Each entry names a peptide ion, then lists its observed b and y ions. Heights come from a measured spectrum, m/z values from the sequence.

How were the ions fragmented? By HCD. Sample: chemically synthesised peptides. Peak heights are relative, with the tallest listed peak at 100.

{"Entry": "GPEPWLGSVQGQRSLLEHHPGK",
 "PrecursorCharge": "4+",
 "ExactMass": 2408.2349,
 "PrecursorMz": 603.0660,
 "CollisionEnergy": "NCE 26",
 "msms": [[709.380, 100, "y19^3"], [284.124, 26, "b3"], [577.308, 19, "y16^3"], [155.081, 18, "b2"], [865.458, 18, "y16^2"], [922.000, 16, "y17^2"], [301.187, 7, "y3"], [677.029, 7, "y18^3"], [743.897, 7, "y13^2"], [752.394, 7, "y20^3"], [615.003, 5, "y17^3"], [679.868, 5, "y12^2"], [836.948, 4, "y15^2"], [529.290, 3, "y14^3"], [567.256, 3, "b5"], [793.432, 3, "y14^2"], [1015.040, 3, "y18^2"], [147.113, 1, "y1"], [558.301, 1, "y15^3"], [737.362, 1, "b7"]]}

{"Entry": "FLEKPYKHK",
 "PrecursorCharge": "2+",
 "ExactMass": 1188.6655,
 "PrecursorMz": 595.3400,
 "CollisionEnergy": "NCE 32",
 "msms": [[672.383, 100, "y5"], [261.160, 69, "b2"], [284.172, 56, "y2"], [147.113, 46, "y1"], [929.520, 45, "y7"], [800.478, 31, "y6"], [390.202, 23, "b3"], [521.806, 22, "y8^2"], [465.264, 14, "y7^2"], [522.287, 14, "b8^2"], [400.742, 11, "y6^2"], [906.508, 10, "b7"], [1043.567, 10, "b8"], [1042.604, 9, "y8"], [412.267, 8, "y3"], [575.330, 8, "y4"], [778.413, 6, "b6"], [615.350, 4, "b5"]]}

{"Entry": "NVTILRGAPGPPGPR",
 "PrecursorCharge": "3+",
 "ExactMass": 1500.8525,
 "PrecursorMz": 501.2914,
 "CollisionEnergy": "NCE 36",
 "msms": [[644.878, 100, "y13^2"], [594.354, 18, "y12^2"], [677.373, 18, "y7"], [426.246, 15, "y4"], [537.812, 10, "y11^2"], [805.432, 10, "y9"], [214.119, 7, "b2"], [580.320, 7, "y6"], [262.153, 6, "y5^2"], [523.299, 6, "y5"], [694.412, 4, "y14^2"], [175.119, 3, "y1"], [339.190, 3, "y7^2"], [481.270, 3, "y10^2"], [315.166, 2, "b3"], [748.410, 2, "y8"], [825.494, 2, "b8"], [329.193, 1, "y3"], [979.568, 1, "b10"]]}

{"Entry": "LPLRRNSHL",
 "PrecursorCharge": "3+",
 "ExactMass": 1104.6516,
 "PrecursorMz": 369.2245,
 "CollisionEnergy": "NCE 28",
 "msms": [[496.791, 100, "y8^2"], [487.786, 27, "b8^2"], [132.102, 7, "y1"], [419.256, 4, "b7^2"], [448.265, 4, "y7^2"]]}

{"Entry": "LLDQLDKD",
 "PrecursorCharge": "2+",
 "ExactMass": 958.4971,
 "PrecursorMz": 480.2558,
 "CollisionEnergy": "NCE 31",
 "msms": [[733.336, 100, "y6"], [846.420, 43, "y7"], [377.167, 33, "y3"], [262.140, 29, "y2"], [227.175, 27, "b2"], [490.251, 18, "y4"], [618.309, 18, "y5"], [342.202, 7, "b3"], [470.261, 5, "b4"], [134.045, 2, "y1"]]}

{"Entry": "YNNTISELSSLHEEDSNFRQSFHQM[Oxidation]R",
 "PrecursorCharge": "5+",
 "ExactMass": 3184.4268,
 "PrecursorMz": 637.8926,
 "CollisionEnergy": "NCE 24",
 "msms": [[860.723, 100, "y21^3"], [789.028, 46, "b20^3"], [278.114, 39, "b2"], [788.698, 35, "y19^3"], [751.003, 29, "y18^3"], [898.417, 28, "y22^3"], [831.712, 19, "y20^3"], [655.287, 14, "y15^3"], [485.230, 10, "y11^3"], [493.204, 10, "b4"], [721.992, 10, "y17^3"], [392.156, 6, "b3"], [932.100, 6, "y23^3"], [693.320, 4, "b6"], [913.897, 4, "y14^2"], [606.288, 3, "b5"], [609.601, 3, "y14^3"], [692.982, 3, "y16^3"], [727.341, 3, "y11^2"], [849.376, 3, "y13^2"], [982.427, 3, "y15^2"], [450.213, 1, "y3"], [566.586, 1, "y13^3"], [784.855, 1, "y12^2"], [1126.001, 1, "y18^2"]]}

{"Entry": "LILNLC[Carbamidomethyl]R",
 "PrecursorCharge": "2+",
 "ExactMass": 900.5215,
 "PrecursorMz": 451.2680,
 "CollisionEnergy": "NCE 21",
 "msms": [[675.361, 100, "y5"], [227.175, 47, "b2"], [562.277, 23, "y4"], [338.184, 10, "y5^2"], [448.234, 7, "y3"], [335.150, 5, "y2"], [788.445, 5, "y6"], [340.259, 4, "b3"], [394.726, 3, "y6^2"], [175.119, 2, "y1"], [454.302, 2, "b4"]]}